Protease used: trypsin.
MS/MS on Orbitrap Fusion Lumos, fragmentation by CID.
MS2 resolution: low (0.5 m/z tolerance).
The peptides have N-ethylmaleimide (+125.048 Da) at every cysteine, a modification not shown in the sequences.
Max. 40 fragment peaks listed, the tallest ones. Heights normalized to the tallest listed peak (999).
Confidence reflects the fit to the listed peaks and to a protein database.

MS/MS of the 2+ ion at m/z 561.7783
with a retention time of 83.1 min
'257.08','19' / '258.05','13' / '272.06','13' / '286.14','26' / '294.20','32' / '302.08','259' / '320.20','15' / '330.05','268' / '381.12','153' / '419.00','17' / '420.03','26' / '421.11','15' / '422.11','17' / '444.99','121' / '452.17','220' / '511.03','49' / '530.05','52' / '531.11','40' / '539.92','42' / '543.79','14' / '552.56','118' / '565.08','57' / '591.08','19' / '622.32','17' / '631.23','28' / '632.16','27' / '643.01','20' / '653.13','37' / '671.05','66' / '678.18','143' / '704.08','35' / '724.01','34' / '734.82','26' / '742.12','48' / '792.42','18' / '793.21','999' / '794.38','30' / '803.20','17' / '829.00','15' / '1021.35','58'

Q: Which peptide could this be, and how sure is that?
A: TCDLLASFK, probability 99%

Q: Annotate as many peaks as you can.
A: 294.20: y2, 381.12: y3, 452.17: y4, 565.08: y5, 678.18: y6, 793.21: y7, 1021.35: y8, 511.03: y8++, 330.05: b2, 444.99: b3, 671.05: b5, 742.12: b6, 539.92: b4-H2O, 653.13: b5-H2O, 302.08: a2, 530.05: a4, 552.56: precursor-H2O++, 794.38: y7 M+1

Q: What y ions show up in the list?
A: y2, y3, y4, y5, y6, y7 and y8.

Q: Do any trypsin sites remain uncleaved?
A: None present.

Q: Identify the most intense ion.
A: Assignment for m/z 793.21: y7, i.e. the last 7 residues (DLLASFK), charge 1+.

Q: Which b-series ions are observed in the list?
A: b2, b3, b5 and b6.